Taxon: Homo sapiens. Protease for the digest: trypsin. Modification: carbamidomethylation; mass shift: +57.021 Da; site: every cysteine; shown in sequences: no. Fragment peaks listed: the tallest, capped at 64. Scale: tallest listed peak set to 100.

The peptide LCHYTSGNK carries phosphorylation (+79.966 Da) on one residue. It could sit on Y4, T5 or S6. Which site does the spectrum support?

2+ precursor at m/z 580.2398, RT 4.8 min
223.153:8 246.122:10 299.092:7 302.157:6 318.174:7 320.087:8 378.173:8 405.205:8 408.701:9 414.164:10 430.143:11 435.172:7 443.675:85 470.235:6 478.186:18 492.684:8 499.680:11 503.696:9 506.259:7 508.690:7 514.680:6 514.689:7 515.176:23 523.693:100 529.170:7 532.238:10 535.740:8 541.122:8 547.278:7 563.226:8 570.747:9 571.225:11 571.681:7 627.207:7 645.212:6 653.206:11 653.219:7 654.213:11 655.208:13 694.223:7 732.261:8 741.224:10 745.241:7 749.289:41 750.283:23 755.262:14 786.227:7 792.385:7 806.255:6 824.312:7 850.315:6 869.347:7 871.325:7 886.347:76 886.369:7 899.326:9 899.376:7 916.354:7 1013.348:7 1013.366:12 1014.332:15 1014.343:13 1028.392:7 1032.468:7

Site assignment: Y4 (LCHY(ph)TSGNK). It is Y4, and not T5, that fits y5 at 506.259 and b4 at 654.213. Supporting ion data: y4 at 405.205, b4 at 654.213 and b5 at 755.262. Fit: Y4, not S6.

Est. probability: 0.90
Peaks accounted for:
523.693: y8(2+)
443.675: y7(2+)
886.347: y7
749.289: y6
515.176: y8-NH3(2+)
755.262: b5
654.213: b4
571.225: precursor-H2O(2+)
246.122: a2
899.326: b7
732.261: y6-NH3
405.205: y4
318.174: y3
506.259: y5
871.325: a7
1013.348: b8
514.689: y8-H2O(2+)